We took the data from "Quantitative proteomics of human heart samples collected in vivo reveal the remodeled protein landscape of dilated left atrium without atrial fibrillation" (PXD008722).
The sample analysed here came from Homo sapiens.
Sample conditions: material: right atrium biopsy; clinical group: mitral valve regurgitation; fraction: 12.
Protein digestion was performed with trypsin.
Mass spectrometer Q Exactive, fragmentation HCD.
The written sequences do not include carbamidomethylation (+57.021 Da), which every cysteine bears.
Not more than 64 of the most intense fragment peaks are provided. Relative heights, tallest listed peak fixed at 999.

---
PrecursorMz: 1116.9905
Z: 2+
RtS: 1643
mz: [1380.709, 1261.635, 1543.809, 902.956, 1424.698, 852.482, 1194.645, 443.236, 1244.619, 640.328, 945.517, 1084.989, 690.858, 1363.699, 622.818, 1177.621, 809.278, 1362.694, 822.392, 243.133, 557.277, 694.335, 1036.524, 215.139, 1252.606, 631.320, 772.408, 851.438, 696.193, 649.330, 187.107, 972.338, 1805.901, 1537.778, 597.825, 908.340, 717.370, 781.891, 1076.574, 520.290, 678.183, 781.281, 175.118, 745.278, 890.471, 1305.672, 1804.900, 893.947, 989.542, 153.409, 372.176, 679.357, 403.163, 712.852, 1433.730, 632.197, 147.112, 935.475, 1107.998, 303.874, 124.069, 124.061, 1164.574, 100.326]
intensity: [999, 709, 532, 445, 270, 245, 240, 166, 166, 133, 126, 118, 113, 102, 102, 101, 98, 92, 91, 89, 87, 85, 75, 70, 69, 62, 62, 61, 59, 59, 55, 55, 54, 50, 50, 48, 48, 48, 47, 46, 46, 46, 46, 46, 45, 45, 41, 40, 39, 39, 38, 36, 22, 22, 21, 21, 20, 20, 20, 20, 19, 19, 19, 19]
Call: DM[Oxidation]GSCEIYPQTIQHNPNGR
Match confidence: 0.99
Runners-up: none in contention
Modifications: oxidation on M2; Formula: C91H141N29O33S2; Calculated monoisotopic mass: 2231.9688 Da; Error: -1.1 ppm; Intensity explained: 33%; Bonds covered: 11 of 18; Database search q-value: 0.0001; From protein: Coatomer subunit beta' (COPB2, P35606); Protein positions: 347-365; Organism: Homo sapiens
Matched peaks: y1 (175.118), y4 (443.236), y5 (557.277), y6 (694.335), y7 (822.392), y8 (935.475), y9 (1036.524), y10 (1164.574), y11 (1261.635), y11 2+ (631.320), y12 (1424.698), y12 2+ (712.852), y13 (1537.778), b6 (696.193), b7 (809.278), b8 (972.338), b6-CH4SO (632.197), b6-H2O (678.183), b7-CH4SO (745.278), b8-CH4SO (908.340), a7 (781.281), precursor-CH4SO 2+ (1084.989), int(CEI) (403.163)